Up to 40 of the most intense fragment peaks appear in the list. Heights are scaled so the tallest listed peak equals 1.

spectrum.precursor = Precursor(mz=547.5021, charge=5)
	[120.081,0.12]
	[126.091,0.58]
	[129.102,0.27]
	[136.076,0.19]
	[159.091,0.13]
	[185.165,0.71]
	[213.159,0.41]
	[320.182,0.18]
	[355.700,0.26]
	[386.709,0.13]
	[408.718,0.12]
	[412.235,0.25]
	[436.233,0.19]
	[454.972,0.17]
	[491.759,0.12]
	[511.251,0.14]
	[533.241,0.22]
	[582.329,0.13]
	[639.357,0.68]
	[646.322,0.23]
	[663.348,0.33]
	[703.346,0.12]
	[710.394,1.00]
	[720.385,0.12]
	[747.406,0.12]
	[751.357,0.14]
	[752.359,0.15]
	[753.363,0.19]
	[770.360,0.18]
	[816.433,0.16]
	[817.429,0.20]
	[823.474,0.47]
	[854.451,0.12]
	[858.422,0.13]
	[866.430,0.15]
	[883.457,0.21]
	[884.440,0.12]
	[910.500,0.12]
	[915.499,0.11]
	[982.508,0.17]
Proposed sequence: [Acetyl]-MKDSALKVLYLHNNQLLAGGLHAGK
Assignment confidence: favoured
Competing matches: MKDSALK[Acetyl]VLYLHNNQLLAGGLHAGK [outside chance]
Neutral mass: 2732.474 Da
Peak labels, assuming the first: 129.102 (y1-H2O), 136.076 (immonium Y), 320.182 (y7++), 355.700 (y8++), 408.718 (b7++), 412.235 (y4), 582.329 (y6), 639.357 (y7), 710.394 (y8), 816.433 (b7), 823.474 (y9), 915.499 (b8)

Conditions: Organism(s): Homo sapiens. Digested with trypsin. Fragmented using HCD.